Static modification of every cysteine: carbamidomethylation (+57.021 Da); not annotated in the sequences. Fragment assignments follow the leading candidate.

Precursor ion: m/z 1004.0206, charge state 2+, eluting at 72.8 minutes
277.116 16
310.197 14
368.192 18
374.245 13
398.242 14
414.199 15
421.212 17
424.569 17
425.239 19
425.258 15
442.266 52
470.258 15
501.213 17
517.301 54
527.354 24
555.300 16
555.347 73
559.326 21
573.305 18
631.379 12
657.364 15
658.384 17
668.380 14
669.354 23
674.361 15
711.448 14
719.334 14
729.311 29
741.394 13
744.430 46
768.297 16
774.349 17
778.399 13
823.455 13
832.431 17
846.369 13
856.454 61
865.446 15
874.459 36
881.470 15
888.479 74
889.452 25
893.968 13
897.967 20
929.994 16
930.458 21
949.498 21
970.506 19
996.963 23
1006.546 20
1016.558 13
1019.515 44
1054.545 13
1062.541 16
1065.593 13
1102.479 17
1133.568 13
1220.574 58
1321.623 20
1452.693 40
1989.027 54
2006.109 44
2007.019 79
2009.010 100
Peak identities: y4 at 517.301 | y6 +NI at 744.430 | y8 +GS at 888.479 | y9 +M at 1019.515 | y10 +N at 1133.568 | y11 +S at 1220.574 | y12 +T at 1321.623 | y13 +M at 1452.693 | b4 at 442.266 | b5 +I at 555.347 | b8 +MTS at 874.459 | b4-NH3 at 425.239 | b6-H2O at 668.380 | b6-NH3 at 669.354 | b8-H2O at 856.454 | b9-H2O at 970.506 | a5 at 527.354 | p at 2007.019
Top candidate: NTIIIMTSNMGSNIIQEK (confidence 0.99)
PTMs: none
Monoisotopic mass: 2006.0176 Da
Error: +4.5 ppm
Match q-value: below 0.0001
Order not shown by the fragments: N1-I4, G11-S12, N13-I14, I15-K18

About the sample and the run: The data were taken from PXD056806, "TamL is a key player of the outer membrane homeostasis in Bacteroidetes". The analysed material came from Flavobacterium johnsoniae. Sample details: medium: CYE medium. The peptides result from digestion with trypsin. For these measurements the instrument was timsTOF Pro.